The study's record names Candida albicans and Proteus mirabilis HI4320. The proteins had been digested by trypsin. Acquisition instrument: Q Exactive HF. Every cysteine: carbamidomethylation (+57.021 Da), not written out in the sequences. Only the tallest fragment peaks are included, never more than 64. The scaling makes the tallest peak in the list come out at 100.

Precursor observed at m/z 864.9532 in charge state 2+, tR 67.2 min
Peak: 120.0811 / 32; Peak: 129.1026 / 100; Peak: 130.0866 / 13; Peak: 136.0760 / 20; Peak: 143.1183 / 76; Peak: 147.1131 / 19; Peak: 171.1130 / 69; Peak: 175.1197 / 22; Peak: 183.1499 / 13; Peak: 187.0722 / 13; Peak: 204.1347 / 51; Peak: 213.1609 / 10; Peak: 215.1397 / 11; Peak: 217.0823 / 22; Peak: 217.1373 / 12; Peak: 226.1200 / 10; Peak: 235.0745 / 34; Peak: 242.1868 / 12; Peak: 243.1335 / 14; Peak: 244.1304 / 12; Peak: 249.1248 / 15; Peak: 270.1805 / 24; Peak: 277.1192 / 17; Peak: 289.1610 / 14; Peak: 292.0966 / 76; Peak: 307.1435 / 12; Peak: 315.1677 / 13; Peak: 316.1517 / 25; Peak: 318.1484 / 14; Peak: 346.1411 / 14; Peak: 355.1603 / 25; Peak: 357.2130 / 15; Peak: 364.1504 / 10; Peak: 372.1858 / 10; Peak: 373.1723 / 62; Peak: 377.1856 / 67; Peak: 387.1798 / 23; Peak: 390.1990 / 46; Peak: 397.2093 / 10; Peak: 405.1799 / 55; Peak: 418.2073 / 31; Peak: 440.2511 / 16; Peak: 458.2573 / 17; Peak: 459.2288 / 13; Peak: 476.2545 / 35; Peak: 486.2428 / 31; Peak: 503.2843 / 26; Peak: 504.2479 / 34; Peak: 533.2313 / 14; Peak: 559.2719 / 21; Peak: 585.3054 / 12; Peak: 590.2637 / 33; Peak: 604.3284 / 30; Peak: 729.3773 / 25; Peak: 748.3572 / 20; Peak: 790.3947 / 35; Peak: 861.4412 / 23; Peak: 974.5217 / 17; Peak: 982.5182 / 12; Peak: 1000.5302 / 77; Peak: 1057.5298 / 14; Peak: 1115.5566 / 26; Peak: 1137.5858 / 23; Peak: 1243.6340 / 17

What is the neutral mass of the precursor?
1727.892 Da, found by subtracting 1.00728 from the m/z and multiplying the difference by 2.

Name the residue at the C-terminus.
Residue: lysine (K).

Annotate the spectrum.
129.1026 = y(1)-H2O | 130.0866 = y(1)-NH3 | 143.1183 = a(2) | 147.1131 = y(1) | 171.1130 = b(2) | 204.1347 = y(2) | 315.1677 = y(3)-H2O | 316.1517 = y(3)-NH3 | 355.1603 = b(4)-H2O | 357.2130 = internal-DIK | 372.1858 = y(4)-H2O | 373.1723 = b(4) | 390.1990 = y(4) | 397.2093 = internal-PIGE | 503.2843 = y(5) | 604.3284 = y(6) | 729.3773 = b(7) | 790.3947 = y(8) | 982.5182 = y(10)-H2O | 1000.5302 = y(10) | 1115.5566 = y(11)

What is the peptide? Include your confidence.
AVSDIKDPIGETLGEGK, high, 99%